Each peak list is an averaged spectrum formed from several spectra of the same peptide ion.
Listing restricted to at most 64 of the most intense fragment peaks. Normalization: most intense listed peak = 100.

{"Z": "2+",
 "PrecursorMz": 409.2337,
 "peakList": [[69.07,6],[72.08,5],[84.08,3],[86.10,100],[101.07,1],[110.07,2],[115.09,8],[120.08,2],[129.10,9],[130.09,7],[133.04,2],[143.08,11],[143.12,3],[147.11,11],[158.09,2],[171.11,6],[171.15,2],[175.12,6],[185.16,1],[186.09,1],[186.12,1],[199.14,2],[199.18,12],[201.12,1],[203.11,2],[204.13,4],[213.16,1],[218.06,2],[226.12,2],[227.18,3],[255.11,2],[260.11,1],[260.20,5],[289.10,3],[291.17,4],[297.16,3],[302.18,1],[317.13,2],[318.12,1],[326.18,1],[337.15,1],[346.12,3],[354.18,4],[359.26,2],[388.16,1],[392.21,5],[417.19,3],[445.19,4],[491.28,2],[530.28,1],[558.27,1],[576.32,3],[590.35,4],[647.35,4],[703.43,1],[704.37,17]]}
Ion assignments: 72.08 -> imm. V; 84.08 -> imm. K-17; 86.10 -> imm. L/I; 129.10 -> y_1-18; 130.09 -> y_1-17; 133.04 -> imm. C(cam); 143.12 -> a_2; 147.11 -> y_1; 171.11 -> b_2; 185.16 -> internal VI-28; 186.09 -> internal GAG; 213.16 -> internal VI; 218.06 -> internal GC[+57.0215]; 260.11 -> internal C[+57.0215]V; 260.20 -> y_2; 289.10 -> internal AGC[+57.0215]; 317.13 -> internal GC[+57.0215]V; 346.12 -> internal GAGC[+57.0215]; 359.26 -> y_3; 388.16 -> internal AGC[+57.0215]V; 530.28 -> a_6; 558.27 -> b_6; 576.32 -> y_5; 647.35 -> y_6; 704.37 -> y_7
Assignment: IGAGC[+57.0215]VIK
Confidence: secure
Modified residues: carbamidomethylation on C5 | Chemical formula: C35H64N10O10S | Monoisotopic mass: 816.4528 Da | Backbone bonds with an ion: 6 of 7

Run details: Material from Escherichia coli was analysed. Precursors were fragmented using HCD.